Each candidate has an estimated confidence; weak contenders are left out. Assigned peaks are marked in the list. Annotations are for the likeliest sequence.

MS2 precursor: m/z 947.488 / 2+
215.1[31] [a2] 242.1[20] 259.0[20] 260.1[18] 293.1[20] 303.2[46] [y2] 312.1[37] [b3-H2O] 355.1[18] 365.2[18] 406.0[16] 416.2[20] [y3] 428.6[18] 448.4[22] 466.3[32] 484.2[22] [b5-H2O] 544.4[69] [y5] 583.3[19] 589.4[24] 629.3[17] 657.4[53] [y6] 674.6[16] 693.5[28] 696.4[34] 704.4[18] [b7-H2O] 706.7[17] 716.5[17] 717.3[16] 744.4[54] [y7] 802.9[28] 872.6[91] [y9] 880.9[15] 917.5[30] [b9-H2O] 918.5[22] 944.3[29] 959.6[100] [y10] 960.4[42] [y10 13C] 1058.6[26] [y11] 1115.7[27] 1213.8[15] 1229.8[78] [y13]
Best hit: ELSATYGNVSGASIGAIQR
Match probability: 0.99
Modifications: none; Explained intensity: 58%; Bonds covered: 9 of 18; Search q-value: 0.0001; Neutral mass: 1892.961 Da

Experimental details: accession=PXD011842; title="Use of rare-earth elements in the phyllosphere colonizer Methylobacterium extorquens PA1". The biological material was derived from Methylorubrum extorquens PA1. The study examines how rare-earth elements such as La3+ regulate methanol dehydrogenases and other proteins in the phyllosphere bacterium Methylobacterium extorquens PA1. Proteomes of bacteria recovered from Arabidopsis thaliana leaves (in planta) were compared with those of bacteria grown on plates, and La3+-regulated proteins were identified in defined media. Sample details: strain: PA1; material: bacterial cells. Enzyme: trypsin. Tandem mass spectra were obtained on Orbitrap Fusion by means of HCD fragmentation. Fragment masses are of low resolution, good to about 0.5 m/z.